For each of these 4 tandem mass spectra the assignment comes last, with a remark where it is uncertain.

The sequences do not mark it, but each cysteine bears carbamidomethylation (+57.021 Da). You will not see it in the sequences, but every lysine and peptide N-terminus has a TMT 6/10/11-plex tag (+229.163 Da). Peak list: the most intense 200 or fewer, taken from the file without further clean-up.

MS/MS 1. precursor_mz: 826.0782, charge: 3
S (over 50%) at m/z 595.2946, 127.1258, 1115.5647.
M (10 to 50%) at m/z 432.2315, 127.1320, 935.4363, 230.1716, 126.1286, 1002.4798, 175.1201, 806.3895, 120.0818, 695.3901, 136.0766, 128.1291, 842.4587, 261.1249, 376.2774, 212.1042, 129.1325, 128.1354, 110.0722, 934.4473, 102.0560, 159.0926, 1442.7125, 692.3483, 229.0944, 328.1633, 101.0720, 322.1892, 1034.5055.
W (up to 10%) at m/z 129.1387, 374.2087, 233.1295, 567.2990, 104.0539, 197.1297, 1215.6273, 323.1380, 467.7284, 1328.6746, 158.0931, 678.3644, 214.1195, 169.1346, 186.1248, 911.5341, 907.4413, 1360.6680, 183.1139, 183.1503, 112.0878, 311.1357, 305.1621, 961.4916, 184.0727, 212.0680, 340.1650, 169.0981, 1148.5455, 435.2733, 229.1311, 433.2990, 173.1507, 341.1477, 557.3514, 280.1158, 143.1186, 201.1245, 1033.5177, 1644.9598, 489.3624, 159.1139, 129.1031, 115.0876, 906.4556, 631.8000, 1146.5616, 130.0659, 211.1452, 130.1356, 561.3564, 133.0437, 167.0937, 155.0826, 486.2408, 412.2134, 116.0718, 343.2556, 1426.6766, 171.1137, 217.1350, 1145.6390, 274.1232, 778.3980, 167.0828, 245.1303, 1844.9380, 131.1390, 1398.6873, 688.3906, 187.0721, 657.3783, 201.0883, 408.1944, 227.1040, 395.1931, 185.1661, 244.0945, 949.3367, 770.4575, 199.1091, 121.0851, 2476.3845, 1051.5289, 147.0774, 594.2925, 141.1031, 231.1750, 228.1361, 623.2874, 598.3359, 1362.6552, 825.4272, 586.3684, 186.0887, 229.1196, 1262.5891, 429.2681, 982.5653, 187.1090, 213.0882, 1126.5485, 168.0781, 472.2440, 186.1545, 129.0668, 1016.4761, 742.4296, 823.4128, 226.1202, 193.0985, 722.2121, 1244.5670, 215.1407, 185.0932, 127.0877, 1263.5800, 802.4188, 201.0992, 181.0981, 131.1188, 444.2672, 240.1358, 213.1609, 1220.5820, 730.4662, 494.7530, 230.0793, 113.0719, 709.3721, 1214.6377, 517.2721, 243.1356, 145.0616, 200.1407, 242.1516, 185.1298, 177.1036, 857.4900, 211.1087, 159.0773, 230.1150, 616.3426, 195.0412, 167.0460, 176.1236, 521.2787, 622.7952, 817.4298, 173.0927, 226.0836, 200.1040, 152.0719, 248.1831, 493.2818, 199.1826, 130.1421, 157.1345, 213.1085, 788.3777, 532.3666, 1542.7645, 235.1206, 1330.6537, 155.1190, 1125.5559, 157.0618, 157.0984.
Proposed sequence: SDYPNQVN(+0.98)NVLCFPYIFR, probability 70%; else SDYPNQ(+0.98)VNNVLCFPYIFR, probability 20%
Neutral mass: 2475.213 Da
Annotated peaks for the first candidate: b3 (595.2946), tag reporter (127.1258), y8 (1115.5647), b2 (432.2315), tag reporter (127.1320), cleaved tag (230.1716), tag reporter (126.1286), y7 (1002.4798), y1 (175.1201), b5 (806.3895), immonium F (120.0818), y5 (695.3901), immonium Y (136.0766), tag reporter (128.1291), y6 (842.4587), int. YP (261.1249), int. PN (212.1042), tag reporter (129.1325), tag reporter (128.1354), b6 (934.4473), b4 (692.3483), immonium Q (101.0720), y2 (322.1892), tag reporter (129.1387), int. PYI (374.2087), int. YP-CO (233.1295), a3 (567.2990), y10 (1328.6746), y1-NH3 (158.0931), y5-NH3 (678.3644), int. NV (214.1195), int. NV-CO (186.1248), immonium R-NH3 (112.0878), y2-NH3 (305.1621), int. PNQ (340.1650), b8 (1148.5455), y3 (435.2733), b7 (1033.5177), a6 (906.4556), tag reporter (130.1356), immonium C(cam) (133.0437), y11-NH3 (1426.6766), int. FP-CO (217.1350), int. LC (274.1232), a5 (778.3980), int. FP (245.1303), tag reporter (131.1390), int. FPY (408.1944), int. VL-CO (185.1661), immonium F iso1 (121.0851), cleaved tag iso1 (231.1750), int. QV (228.1361), y4 (598.3359), b9 (1262.5891), b9-H2O (1244.5670), int. VL (213.1609), int. N(+0.98)N (230.0793), y9 (1214.6377), int. QV-CO (200.1407), y1 iso1 (176.1236), int. FPYI (521.2787), tag reporter (130.1421), int. PN iso1 (213.1085), b5-H2O (788.3777)

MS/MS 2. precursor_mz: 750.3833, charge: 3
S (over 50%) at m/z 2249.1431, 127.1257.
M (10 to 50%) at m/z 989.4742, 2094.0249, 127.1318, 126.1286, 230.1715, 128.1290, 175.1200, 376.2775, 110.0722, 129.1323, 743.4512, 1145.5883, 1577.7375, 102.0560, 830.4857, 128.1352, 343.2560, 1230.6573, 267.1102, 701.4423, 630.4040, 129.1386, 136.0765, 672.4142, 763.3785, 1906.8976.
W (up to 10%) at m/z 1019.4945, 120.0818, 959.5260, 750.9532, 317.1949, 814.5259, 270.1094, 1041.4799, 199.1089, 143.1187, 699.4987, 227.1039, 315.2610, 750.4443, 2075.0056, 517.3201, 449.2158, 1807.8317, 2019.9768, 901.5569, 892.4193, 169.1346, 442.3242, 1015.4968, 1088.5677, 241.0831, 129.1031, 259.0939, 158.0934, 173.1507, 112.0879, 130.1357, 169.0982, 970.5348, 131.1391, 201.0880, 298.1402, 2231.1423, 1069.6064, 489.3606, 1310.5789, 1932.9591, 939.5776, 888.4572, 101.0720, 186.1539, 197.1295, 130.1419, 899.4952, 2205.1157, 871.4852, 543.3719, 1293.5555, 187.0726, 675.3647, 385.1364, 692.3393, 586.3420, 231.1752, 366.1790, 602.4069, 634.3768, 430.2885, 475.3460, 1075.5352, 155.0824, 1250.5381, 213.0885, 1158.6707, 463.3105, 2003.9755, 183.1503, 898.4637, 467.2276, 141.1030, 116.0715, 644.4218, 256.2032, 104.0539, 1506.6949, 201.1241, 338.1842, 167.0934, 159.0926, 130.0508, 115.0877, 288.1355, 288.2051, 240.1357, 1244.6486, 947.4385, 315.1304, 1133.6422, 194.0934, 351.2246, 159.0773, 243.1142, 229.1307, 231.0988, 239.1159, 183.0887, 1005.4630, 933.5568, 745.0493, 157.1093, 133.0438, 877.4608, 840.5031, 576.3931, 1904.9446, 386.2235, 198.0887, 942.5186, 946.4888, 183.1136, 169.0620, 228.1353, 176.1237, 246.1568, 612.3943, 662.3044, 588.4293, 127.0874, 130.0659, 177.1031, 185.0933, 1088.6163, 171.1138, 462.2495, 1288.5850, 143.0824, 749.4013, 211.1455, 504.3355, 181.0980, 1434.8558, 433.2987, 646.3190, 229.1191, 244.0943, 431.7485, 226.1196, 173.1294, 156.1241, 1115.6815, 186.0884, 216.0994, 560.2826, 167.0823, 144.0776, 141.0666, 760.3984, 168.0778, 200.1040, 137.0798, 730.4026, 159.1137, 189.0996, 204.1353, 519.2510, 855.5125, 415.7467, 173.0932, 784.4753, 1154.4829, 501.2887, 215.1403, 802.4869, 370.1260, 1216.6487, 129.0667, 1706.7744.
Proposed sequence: LVTEAPVPGDMGASINEAAR with a sodium ion in place of a proton (+21.982 Da) (unlocalised), probability 90%
Neutral mass: 2248.128 Da
Annotated peaks: precursor (2249.1431), tag reporter (127.1257), tag reporter (127.1318), tag reporter (126.1286), cleaved tag (230.1715), tag reporter (128.1290), y1 (175.1200), tag reporter (129.1323), b5 (743.4512), y16 (1577.7375), immonium E (102.0560), tag reporter (128.1352), b1 (343.2560), b10 (1230.6573), tag reporter (129.1386), b4 (672.4142), y19 (1906.8976), y10 (1019.4945), y3 (317.1949), a1 (315.2610), y18 (1807.8317), b2 (442.3242), y1-NH3 (158.0934), immonium R-NH3 (112.0879), tag reporter (130.1357), tag reporter (131.1391), int. EAP (298.1402), y13 (1310.5789), b17 (1932.9591), b7 (939.5776), y9 (888.4572), tag reporter (130.1419), b3 (543.3719), y13-NH3 (1293.5555), cleaved tag iso1 (231.1752), a4 (644.4218), immonium M (104.0539), y15 (1506.6949), int. NEA (315.1304), y2-NH3 (229.1307), y1-H2O (157.1093), b6 (840.5031), int. GAS-H2O (198.0887), y1 iso1 (176.1237), y2 (246.1568), int. GAS (216.0994), y5 (560.2826), y7 (760.3984), y17 (1706.7744)

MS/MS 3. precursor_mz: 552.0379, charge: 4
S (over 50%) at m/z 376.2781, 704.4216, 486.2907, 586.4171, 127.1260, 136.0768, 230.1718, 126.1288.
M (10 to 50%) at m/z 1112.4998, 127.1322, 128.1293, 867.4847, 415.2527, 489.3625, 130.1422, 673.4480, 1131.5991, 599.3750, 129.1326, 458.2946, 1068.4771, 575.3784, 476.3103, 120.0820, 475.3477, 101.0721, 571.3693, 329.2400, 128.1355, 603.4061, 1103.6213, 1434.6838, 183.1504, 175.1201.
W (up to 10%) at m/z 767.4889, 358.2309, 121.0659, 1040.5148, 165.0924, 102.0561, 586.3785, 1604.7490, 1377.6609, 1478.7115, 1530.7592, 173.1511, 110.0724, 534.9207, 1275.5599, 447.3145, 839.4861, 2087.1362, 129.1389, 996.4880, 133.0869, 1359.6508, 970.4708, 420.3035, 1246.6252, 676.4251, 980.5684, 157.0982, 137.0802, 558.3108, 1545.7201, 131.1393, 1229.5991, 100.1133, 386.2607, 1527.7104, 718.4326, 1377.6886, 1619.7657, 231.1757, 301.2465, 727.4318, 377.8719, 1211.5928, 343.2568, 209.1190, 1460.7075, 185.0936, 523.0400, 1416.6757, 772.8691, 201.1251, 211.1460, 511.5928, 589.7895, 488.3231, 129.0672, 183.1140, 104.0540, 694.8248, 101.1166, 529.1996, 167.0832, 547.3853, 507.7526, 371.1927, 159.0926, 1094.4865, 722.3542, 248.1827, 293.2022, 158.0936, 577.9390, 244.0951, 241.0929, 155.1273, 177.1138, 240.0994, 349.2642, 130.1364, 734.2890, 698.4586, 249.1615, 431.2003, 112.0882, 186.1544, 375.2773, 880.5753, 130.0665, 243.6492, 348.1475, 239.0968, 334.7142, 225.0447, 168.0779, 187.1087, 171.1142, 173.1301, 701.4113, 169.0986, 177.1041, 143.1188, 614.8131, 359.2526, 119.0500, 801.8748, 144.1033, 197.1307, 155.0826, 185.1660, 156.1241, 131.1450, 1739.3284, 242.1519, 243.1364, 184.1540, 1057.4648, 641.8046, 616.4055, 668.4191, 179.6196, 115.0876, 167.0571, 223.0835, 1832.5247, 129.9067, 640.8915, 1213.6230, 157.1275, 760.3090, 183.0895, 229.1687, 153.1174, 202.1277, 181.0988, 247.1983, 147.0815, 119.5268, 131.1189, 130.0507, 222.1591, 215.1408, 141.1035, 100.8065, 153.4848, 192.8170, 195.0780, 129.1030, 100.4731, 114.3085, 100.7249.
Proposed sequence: QGAIQTMDYLVDQVK plus a calcium ion in place of two protons (+37.947 Da), site not determined, probability 90%
Neutral mass: 2204.122 Da
Annotated peaks: y1 (376.2781), b3 (486.2907), tag reporter (127.1260), immonium Y (136.0768), cleaved tag (230.1718), tag reporter (126.1288), b8 (1112.4998), tag reporter (127.1322), tag reporter (128.1293), b2 (415.2527), tag reporter (130.1422), b4 (599.3750), tag reporter (129.1326), a3 (458.2946), y2 (475.3477), immonium Q (101.0721), tag reporter (128.1355), y3 (603.4061), b1 (358.2309), y3-NH3 (586.3785), y9 (1377.6609), y10 (1478.7115), b9 (1275.5599), tag reporter (129.1389), y9-H2O (1359.6508), y8 (1246.6252), immonium Y iso1 (137.0802), tag reporter (131.1393), y8-NH3 (1229.5991), y4 (718.4326), cleaved tag iso1 (231.1757), b5 (727.4318), y10-H2O (1460.7075), immonium M (104.0540), int. D(+37.95)YLV (529.1996), b8-H2O (1094.4865), tag reporter (130.1364), y4-NH3 (701.4113), y8-H2O(2+) (614.8131), y1-NH3 (359.2526), tag reporter (131.1450), int. GAI (242.1519)

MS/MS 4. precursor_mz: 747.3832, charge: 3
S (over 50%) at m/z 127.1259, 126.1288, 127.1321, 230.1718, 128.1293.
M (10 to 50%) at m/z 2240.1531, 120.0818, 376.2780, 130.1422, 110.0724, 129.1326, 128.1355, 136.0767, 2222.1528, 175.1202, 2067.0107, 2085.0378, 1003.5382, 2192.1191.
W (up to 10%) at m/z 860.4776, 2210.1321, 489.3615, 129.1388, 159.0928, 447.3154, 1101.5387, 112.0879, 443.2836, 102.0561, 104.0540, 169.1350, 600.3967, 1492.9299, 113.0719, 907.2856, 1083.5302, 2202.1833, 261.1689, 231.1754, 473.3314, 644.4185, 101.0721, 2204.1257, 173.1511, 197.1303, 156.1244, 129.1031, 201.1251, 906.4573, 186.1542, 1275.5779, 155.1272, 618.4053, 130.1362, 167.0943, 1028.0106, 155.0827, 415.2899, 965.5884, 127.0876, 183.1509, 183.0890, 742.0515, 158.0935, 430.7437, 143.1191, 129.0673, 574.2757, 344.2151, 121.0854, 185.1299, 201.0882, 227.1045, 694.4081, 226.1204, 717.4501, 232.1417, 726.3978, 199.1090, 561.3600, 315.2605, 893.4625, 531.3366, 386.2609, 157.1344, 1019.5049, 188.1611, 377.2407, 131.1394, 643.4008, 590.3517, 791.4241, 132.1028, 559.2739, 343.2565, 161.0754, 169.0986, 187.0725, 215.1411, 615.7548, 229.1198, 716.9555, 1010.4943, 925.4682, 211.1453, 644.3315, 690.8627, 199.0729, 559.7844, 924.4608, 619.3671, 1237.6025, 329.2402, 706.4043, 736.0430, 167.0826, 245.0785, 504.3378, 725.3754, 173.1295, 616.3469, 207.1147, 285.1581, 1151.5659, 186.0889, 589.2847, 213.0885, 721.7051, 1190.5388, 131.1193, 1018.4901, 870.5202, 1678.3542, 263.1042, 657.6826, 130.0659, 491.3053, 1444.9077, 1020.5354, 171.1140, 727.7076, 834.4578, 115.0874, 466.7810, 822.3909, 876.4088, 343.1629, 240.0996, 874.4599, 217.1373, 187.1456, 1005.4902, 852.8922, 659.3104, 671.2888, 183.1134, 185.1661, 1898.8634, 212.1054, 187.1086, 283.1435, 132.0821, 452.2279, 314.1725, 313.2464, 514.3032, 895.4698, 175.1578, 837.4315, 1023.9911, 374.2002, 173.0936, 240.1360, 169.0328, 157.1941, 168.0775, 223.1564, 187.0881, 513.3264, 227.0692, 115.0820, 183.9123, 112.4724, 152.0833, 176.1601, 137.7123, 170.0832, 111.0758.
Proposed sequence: GGVFSNSMIDAYIELK + a calcium ion in place of two protons (+37.947 Da) (site open), probability 90%
Neutral mass: 2239.128 Da
Annotated peaks: tag reporter (127.1259), tag reporter (126.1288), tag reporter (127.1321), cleaved tag (230.1718), tag reporter (128.1293), precursor (2240.1531), immonium F (120.0818), y1 (376.2780), tag reporter (130.1422), tag reporter (129.1326), tag reporter (128.1355), immonium Y (136.0767), y2 (489.3615), tag reporter (129.1388), y7-NH3 (1101.5387), b3 (443.2836), immonium E (102.0561), immonium M (104.0540), y3-H2O (600.3967), cleaved tag iso1 (231.1754), y3 (618.4053), tag reporter (130.1362), a3 (415.2899), y6 (965.5884), b2 (344.2151), immonium F iso1 (121.0854), tag reporter (131.1394), b4 (590.3517), b6 (791.4241), y7(2+) (559.7844)

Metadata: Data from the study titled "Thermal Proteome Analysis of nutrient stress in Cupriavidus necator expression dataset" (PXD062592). This one is from Cupriavidus necator H16. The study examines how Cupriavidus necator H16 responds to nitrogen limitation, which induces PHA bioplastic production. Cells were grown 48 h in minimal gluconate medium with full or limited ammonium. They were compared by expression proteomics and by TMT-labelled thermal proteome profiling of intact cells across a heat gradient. Digestion was done with trypsin. Instrument of acquisition: Q Exactive. These are deconvoluted peaks, so an ion of higher charge, the precursor included, can appear at its 1+ m/z.